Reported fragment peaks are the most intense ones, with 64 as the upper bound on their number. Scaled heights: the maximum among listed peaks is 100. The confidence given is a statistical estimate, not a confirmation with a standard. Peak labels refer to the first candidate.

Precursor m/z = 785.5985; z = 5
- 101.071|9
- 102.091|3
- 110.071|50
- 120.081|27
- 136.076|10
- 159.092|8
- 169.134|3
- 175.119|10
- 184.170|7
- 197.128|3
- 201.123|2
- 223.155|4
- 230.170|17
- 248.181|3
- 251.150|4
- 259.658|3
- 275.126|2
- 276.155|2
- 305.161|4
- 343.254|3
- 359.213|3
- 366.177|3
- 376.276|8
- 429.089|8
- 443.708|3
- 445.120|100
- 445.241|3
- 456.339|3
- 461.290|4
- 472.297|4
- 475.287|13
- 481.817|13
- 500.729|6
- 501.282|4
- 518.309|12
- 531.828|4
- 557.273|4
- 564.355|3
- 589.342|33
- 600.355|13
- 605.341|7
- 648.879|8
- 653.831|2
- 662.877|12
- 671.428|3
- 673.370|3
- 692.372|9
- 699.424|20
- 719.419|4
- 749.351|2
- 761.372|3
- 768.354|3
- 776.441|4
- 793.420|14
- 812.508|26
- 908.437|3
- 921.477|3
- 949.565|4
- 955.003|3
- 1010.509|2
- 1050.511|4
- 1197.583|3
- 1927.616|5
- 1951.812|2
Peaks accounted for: 175.119 -> y1 +R, 518.309 -> y4 +PVF, 259.658 -> y4 2+, 605.341 -> y5 +S, 692.372 -> y6 +S, 793.420 -> y7 +T, 921.477 -> y8 +Q, 1197.583 -> y10 +EF, 359.213 -> b1 +[TMT6plex]-E, 472.297 -> b2 +L, 600.355 -> b3 +Q, 699.424 -> b4 +V, 812.508 -> b5 +L, 949.565 -> b6 +H, 475.287 -> b6 2+, 531.828 -> b7 2+ +I, 589.342 -> b8 2+ +D, 662.877 -> b9 2+ +F, 719.419 -> b10 2+ +L, 776.441 -> b11 2+ +N, 955.003 -> b14 2+ +QDN, 305.161 -> y2-NH3, 501.282 -> y4-NH3, 671.428 -> a4, 169.134 -> PV-CO internal, 197.128 -> PV internal, 223.155 -> LH-CO internal, 251.150 -> LH internal, 275.126 -> HH internal, 366.177 -> HID internal, 101.071 -> Imm-Q, 110.071 -> Imm-H, 120.081 -> Imm-F, 159.092 -> Imm-W, 230.170 -> intact tag
Plausible peptides:
* [TMT6plex]-ELQVLHIDFLNQDNAVSHHTWEFQTSSPVFR [99%]
Modified residues: a TMT 6/10/11-plex tag on the N-terminus | Chemical formula: C175[13C]4H264N47[15N]O52 | Calculated mass: 3922.9594 Da | Precursor error: -0.8 ppm | Explained intensity: 61% | Protein: Protein-glutamine gamma-glutamyltransferase 4 (TGM4, P49221) | Protein's organism: Homo sapiens | Order taken from the database: Q12-N14, A15-W21, E22-F23, P28-F30

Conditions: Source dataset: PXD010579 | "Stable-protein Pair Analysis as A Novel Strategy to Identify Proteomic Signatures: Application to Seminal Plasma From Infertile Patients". The sample is from Homo sapiens. Cell-free seminal plasma; reduction with TCEP, alkylation with IAA, acetone precipitation, trypsin digestion; TMT 10-plex labelling, C18 clean-up; nano-LC C18 320 min gradient on LTQ-Orbitrap Velos, positive mode, top-50 HCD MS2. The sample: material: seminal plasma. The peptides result from digestion with trypsin. Spectra were acquired by HCD fragmentation; the instrument was LTQ Orbitrap Velos.